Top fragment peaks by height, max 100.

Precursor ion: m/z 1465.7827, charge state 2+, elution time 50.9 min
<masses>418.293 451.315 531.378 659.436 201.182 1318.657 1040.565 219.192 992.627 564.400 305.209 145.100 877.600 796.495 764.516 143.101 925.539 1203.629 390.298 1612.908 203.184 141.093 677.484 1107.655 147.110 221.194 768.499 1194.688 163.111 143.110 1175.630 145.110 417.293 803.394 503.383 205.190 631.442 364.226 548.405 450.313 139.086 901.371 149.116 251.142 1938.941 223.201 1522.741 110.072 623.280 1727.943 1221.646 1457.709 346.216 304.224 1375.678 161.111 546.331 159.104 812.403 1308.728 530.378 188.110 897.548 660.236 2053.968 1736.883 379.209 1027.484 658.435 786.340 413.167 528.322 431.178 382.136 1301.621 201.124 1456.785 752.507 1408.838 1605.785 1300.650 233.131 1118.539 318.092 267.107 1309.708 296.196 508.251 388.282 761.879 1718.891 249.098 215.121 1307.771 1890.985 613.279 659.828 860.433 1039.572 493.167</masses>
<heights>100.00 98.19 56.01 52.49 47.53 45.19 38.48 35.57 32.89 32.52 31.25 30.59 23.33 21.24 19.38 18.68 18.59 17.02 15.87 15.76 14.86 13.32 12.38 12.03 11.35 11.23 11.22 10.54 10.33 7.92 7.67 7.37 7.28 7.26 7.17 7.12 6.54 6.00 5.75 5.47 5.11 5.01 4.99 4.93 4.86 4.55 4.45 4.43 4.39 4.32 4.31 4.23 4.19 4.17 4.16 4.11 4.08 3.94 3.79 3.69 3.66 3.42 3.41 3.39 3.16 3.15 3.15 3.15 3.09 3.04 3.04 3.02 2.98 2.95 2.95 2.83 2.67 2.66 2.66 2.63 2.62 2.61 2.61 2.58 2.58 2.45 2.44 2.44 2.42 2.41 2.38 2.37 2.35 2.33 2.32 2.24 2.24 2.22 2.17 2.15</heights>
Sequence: [iTRAQ8plex]-IIQHEDYN[Deamidated]GFTISN[Deamidated]DISLLK[iTRAQ8plex] (low, 50%); alternatively [iTRAQ8plex]-IIQHEDYN[Deamidated]GFTLSN[Deamidated]DISLLK[iTRAQ8plex] (low, 50%)
The I/L forms fit the peaks equally well.
Measured neutral mass: 2929.551 Da
Peak labels (top candidate): y1 = 451.315, y2 = 564.400, y3 = 677.484, y4 = 764.516, y5 = 877.600, y6 = 992.627, y7 = 1107.655, y8 = 1194.688, y9 = 1307.771, y12 = 1612.908, y13 = 1727.943, y14 = 1890.985, b1 = 418.293, b2 = 531.378, b3 = 659.436, b4 = 796.495, b5 = 925.539, b6 = 1040.565, b7 = 1203.629, b8 = 1318.657, b9 = 1375.678, b10 = 1522.741, b10++ = 761.879, b11++ = 812.403, b12 = 1736.883, b14 = 1938.941, b15 = 2053.968, b15++ = 1027.484, b8-H2O = 1300.650, b8-NH3 = 1301.621, b11-H2O = 1605.785, b11-H2O++ = 803.394, b12-NH3++ = 860.433, b17-H2O++ = 1118.539, a1 = 390.298, a2 = 503.383, a3 = 631.442, a4 = 768.499, a5 = 897.548, a7 = 1175.630, prec-H2O++ = 1456.785, internal IS = 201.124, internal HE-H2O = 249.098, internal HE = 267.107, internal SN[Deamidated]D = 318.092, internal IQH = 379.209, internal HED = 382.136, internal ISN[Deamidated]D = 431.178, internal IQHE = 508.251, imm(H) = 110.072

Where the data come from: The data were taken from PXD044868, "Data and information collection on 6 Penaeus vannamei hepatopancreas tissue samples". Sample source (organism): Penaeus vannamei. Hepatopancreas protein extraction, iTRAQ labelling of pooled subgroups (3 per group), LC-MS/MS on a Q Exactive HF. Conditions of this sample: material: hepatopancreas; treatment: white spot syndrome virus infection; time: 12 h post infection. Enzyme: trypsin. Data acquired on Q Exactive HF.